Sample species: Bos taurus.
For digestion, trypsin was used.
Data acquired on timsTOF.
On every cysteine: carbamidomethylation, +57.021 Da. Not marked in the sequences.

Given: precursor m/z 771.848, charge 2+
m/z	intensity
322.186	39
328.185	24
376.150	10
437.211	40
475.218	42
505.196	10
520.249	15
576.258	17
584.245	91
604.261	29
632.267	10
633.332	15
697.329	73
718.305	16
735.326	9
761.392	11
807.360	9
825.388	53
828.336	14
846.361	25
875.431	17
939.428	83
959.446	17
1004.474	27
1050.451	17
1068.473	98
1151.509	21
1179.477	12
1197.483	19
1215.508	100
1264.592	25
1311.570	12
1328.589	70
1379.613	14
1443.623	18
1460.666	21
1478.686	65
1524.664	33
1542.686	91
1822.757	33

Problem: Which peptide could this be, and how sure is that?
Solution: VDIM[Oxidation]ENQIM[Oxidation]DFR
P(correct): 0.99

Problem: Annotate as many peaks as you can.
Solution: 322.186 (y2), 328.185 (b3), 376.150 (DIM[Oxidation] internal), 437.211 (y3), 475.218 (b4), 505.196 (DIM[Oxidation]E internal), 520.249 (y4-CH4SO), 584.245 (y4), 604.261 (b5), 633.332 (y5-CH4SO), 697.329 (y5), 718.305 (b6), 761.392 (y6-CH4SO), 825.388 (y6), 846.361 (b7), 875.431 (y7-CH4SO), 939.428 (y7), 959.446 (b8), 1004.474 (y8-CH4SO), 1068.473 (y8), 1151.509 (y9-CH4SO), 1215.508 (y9), 1264.592 (y10-CH4SO), 1311.570 (y10-NH3), 1328.589 (y10), 1379.613 (y11-CH4SO), 1443.623 (y11), 1542.686 (prec)